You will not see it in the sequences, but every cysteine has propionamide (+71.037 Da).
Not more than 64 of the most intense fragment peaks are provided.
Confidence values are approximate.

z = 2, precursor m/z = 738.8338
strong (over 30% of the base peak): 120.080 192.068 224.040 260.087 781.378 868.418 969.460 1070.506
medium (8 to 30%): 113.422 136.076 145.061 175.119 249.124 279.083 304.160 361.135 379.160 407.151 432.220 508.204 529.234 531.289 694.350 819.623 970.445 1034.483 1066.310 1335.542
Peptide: SGDFTTSSYVQER
Reliability: 99%
Could also be: nothing close
Modifications: none | Molecular formula: C62H93N17O25 | Theoretical neutral mass: 1475.6529 Da | Share of listed intensity explained: 76% | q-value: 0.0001 | Precursor neutral mass: 1475.653 Da | Residues whose order the peaks leave open: S1-G2
Interpreted peaks: y1 +R = 175.12, y2 +E = 304.16, y3 +Q = 432.22, y4 +V = 531.29, y5 +Y = 694.35, y6 +S = 781.38, y7 +S = 868.42, y8 +T = 969.46, y9 +T = 1070.51, b2 +SG = 145.06, b3 +D = 260.09, b4 +F = 407.15, b5 +T = 508.20, a4 = 379.16, int FT = 249.12, imm. F = 120.08, imm. Y = 136.08

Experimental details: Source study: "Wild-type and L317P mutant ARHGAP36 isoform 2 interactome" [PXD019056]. The material is from Mus musculus. Experimental condition: strain: NIH-3T3; material: fibroblast cells; treatment: retroviral transduction of ARHGAP36-LAP; time: 24 hours after transduction; medium: DMEM with 10% calf serum; extract: LAP tandem affinity purification (anti-GFP and S-protein beads), on-bead digest. The enzyme used for digestion was trypsin.